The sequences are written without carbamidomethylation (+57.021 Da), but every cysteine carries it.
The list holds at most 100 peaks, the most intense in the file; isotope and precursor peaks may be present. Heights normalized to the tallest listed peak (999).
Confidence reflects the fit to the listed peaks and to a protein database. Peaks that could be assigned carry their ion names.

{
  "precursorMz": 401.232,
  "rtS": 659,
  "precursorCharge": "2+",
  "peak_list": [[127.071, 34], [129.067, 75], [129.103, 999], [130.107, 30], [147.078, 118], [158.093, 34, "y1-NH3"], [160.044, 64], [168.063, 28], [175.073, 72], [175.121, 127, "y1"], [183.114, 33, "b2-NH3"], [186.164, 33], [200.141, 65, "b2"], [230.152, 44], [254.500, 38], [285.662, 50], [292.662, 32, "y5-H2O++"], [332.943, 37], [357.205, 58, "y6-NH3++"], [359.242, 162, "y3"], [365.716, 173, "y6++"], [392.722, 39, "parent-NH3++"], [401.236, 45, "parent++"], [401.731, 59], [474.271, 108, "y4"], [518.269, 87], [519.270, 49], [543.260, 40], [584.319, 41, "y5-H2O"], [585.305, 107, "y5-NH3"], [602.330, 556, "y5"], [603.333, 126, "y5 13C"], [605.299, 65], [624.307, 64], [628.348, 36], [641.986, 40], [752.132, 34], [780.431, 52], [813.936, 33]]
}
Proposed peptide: AKQDLAR, probability 0.90
Modifications: none
Calculated mass: 800.4505 Da
Explained intensity: 44%

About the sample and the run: Species of origin: Trichoplusia ni. Recorded for this sample: strain: High Five cells; material: purified recombinant human UBR4/KCMF1/CALM1 complex with copurified insect proteins; extract: HisTrap affinity and size-exclusion purification. enzyme=trypsin. The spectra come from Orbitrap Exploris 480, and fragmentation was by HCD.